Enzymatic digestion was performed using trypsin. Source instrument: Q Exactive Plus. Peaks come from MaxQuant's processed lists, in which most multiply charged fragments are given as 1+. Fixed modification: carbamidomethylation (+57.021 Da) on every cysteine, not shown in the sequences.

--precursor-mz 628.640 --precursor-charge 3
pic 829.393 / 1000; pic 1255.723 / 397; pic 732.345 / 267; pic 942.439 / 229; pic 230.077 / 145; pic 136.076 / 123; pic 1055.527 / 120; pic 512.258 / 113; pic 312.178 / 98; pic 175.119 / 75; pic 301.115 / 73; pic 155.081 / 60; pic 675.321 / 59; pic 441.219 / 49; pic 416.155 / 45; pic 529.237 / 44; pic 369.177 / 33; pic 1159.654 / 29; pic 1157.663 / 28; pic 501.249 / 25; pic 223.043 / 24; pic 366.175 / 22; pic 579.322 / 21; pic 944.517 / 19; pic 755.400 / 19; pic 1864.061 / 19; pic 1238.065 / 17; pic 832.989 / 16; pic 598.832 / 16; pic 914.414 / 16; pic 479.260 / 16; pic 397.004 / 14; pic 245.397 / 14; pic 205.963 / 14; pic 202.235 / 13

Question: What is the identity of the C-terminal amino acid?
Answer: Arginine, i.e. R.

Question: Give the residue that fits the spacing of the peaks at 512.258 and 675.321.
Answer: gap=163.063; residue=tyrosine (Y); residue mass=163.063

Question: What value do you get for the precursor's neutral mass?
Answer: Neutral mass = 3 × (m/z − 1.00728) = 1882.898 Da.

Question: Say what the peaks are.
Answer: 175.119 y1 | 312.178 y2 | 441.219 y3 | 512.258 y4 | 675.321 y5 | 732.345 y6 | 829.393 y7 | 230.077 b2 | 301.115 b3 | 942.439 b8 | 1055.527 b9 | 155.081 internal-PG | 366.175 internal-HDI | 416.155 internal-YHD | 479.260 internal-HDIL | 529.237 internal-IYHD | 136.076 immonium Y

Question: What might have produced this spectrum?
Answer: DNAIYHDILPGYAEHR [99%]

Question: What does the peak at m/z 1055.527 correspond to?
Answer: Ion: b9. m/z: 1055.527. Corresponds to the first 9 residues (DNAIYHDIL), charge 1+.

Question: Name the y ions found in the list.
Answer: y1, y2, y3, y4, y5, y6 and y7.